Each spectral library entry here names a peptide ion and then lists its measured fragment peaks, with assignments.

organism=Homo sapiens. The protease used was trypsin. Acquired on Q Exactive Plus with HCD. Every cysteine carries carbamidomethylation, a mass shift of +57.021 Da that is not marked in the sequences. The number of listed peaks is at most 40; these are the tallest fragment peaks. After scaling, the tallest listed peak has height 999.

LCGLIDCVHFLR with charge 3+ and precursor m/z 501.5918
110.072=195 (imm(H))
120.081=999 (imm(F))
129.102=142
130.065=79
131.118=238
133.043=80 (imm(C(cam)))
136.076=84
141.102=71
143.117=142
147.113=173
159.091=120
169.097=68
171.112=73
175.087=664
175.118=227 (y1)
187.086=147
187.107=231
201.122=69
260.196=81
306.160=525
331.143=143 (b3)
334.154=496
345.223=215
369.121=144
387.133=155
409.241=64
415.128=127
435.270=63 (y3)
458.296=128
473.733=68 (y7 2+)
474.265=201
537.340=62
555.351=917
572.328=138 (y4)
587.352=366
643.417=59
668.436=443
831.429=82 (y6)
946.453=170 (y7)
1059.516=71
Chance of being right: 0.98

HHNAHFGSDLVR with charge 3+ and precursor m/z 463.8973
110.072=999 (imm(H))
110.079=29
120.081=299 (imm(F))
128.071=23
129.102=71
130.086=22
136.075=22
145.097=25
147.113=30
175.119=186 (y1)
216.608=24
252.108=62 (HN internal)
258.099=25
275.124=95 (b2)
276.625=23
285.138=363
299.136=127 (b5 2+)
305.135=26
323.147=28 (HNA internal)
351.141=79
360.029=46
371.157=56 (b3-H2O)
387.273=121 (y3)
389.168=25 (b3)
406.739=21
418.210=68 (y11 3+)
432.207=53 (a4)
454.230=24
454.726=25
460.204=156 (b4)
465.742=61 (y8 2+)
502.205=27 (b9 2+)
589.333=50 (y5)
597.265=47 (b5)
626.811=82 (y11 2+)
646.350=325 (y6)
667.307=24
715.317=48
793.419=253 (y7)
1001.507=28 (y9)
Chance of being right: 0.99

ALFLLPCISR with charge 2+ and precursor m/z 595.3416
104.053=82
110.072=106
120.081=692 (imm(F))
129.102=84
130.086=38
136.076=267
147.113=103
157.133=288 (a2)
175.119=107 (y1)
183.149=30
185.128=241 (b2)
201.123=35 (IS internal)
219.150=24
228.134=26
233.165=163 (LF-CO internal)
261.159=272 (LF internal)
287.174=105
294.180=77
298.212=73
316.662=116 (y5 2+)
332.196=430 (b3)
355.067=25
373.201=28 (y6 2+)
374.242=79 (LFL internal)
400.260=34
417.285=83 (a4)
445.280=95 (b4)
466.742=34
541.303=35
581.255=78
615.291=79 (y5-NH3)
632.317=999 (y5)
652.289=23
653.302=31
723.327=77
745.405=313 (y6)
758.417=105
858.489=220 (y7)
913.421=33
1005.551=177 (y8)
Chance of being right: 0.99

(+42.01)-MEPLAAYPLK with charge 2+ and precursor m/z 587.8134
102.056=341 (imm(E))
104.053=164 (imm(M))
110.071=56
120.081=310
129.102=212 (y1-H2O)
130.087=158 (y1-NH3)
136.076=282 (imm(Y))
146.064=147 (a1)
147.113=213 (y1)
157.097=558
159.077=85
169.133=355
174.059=186 (b1)
175.119=245
183.112=59
183.149=296
185.092=510
197.128=164
201.124=67
211.144=180
312.155=144
322.187=72
341.218=62
353.219=65 (PLAA internal)
357.250=374 (y3)
399.185=254
435.269=59
436.763=124 (y8 2+)
520.311=147 (y4)
522.271=67
543.816=128
563.326=270
662.383=215 (y6)
676.412=473
775.481=434 (y7)
776.473=61
872.517=226 (y8)
890.509=999
945.479=205
989.578=491
Chance of being right: 0.99

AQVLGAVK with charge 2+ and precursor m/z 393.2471
101.071=76 (imm(Q))
110.072=76
120.081=358
129.103=221 (y1-H2O)
130.086=178 (y1-NH3)
143.118=43 (LG-CO internal)
147.113=370 (y1)
155.081=87
166.050=317
171.113=39 (LG internal)
175.119=101
183.077=665 (b2-NH3)
183.113=87
185.165=222 (VL-CO internal)
200.103=947 (b2)
213.159=87 (VL internal)
228.134=91 (QV internal)
228.170=66 (y2-H2O)
242.150=230 (LGA internal)
246.181=299 (y2)
270.181=177 (VLG internal)
278.663=75
299.171=127 (b3)
313.223=218
317.217=79 (y3)
327.202=98
341.218=367 (QVL internal)
348.725=252
374.240=496 (y4)
376.221=115
381.212=112
412.292=101
440.285=90
446.270=88
451.266=39 (b5-H2O)
452.250=127 (b5-NH3)
487.325=599 (y5)
574.333=252
586.394=999 (y6)
697.424=325 (y7-NH3)
Chance of being right: 0.99